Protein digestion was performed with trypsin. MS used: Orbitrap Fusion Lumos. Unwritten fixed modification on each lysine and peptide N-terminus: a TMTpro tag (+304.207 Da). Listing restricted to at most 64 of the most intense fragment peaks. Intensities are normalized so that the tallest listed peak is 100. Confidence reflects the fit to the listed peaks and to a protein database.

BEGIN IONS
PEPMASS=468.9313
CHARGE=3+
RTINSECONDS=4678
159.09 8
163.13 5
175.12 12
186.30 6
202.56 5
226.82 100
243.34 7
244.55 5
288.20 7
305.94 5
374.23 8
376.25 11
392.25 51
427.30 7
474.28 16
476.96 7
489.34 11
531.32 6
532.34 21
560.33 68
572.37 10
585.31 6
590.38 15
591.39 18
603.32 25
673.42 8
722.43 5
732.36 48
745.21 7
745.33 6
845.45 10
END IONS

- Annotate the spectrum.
  y1 = 175.12; y2 = 288.20; y3 = 474.28; y4 = 603.32; y5 = 732.36; y6 = 845.45; b1 = 392.25; b3 = 560.33; b4 = 673.42; y4-H2O = 585.31; a3 = 532.34; immonium W = 159.09

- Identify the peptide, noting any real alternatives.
  SPAIEEWLR
How sure: secure
Next best: none close

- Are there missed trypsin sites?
  Missed sites: 0.

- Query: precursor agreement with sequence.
  Since the calculated m/z is 468.9317, the error works out to -0.9 ppm.

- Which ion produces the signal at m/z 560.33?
  The peak at m/z 560.33 is assigned to b3, which represents the first 3 residues (SPA), charge 1+.